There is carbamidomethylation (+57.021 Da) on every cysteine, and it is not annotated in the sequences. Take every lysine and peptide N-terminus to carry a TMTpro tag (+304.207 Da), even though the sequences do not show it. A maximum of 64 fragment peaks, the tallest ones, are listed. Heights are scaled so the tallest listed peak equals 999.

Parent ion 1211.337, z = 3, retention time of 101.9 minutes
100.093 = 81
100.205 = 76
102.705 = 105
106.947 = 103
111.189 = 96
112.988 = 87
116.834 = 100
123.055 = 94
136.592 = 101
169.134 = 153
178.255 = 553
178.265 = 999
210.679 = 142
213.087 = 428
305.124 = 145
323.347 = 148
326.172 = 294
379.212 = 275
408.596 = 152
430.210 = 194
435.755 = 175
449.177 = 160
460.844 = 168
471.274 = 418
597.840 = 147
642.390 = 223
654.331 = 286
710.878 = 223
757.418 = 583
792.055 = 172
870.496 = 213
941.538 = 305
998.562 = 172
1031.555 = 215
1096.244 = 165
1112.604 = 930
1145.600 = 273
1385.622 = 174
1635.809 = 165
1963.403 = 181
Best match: H[Oxidation]IADLAGNPDLVLPVPAFNVINGGSHAGNK - toss-up, 40%; another sequence or form - toss-up, 60%
Observed mass: 3630.989 Da
Fragment ions: y8 (1031.555), y9 (1145.600), b3 (642.390), b4 (757.418), b4²⁺ (379.212), b5 (870.496), b5²⁺ (435.755), b6 (941.538), b6²⁺ (471.274), b7 (998.562), b8 (1112.604), b10-NH3²⁺ (654.331), b11-NH3²⁺ (710.878), internal-PD (213.087), internal-PDL (326.172), internal-PAFN (430.210)

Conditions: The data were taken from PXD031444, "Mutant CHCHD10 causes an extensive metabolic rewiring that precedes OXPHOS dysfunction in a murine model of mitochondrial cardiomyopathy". Organism(s): Mus musculus. Experimental condition: material: heart. Protease for the digest: trypsin. These are HCD spectra acquired on Orbitrap Fusion Lumos.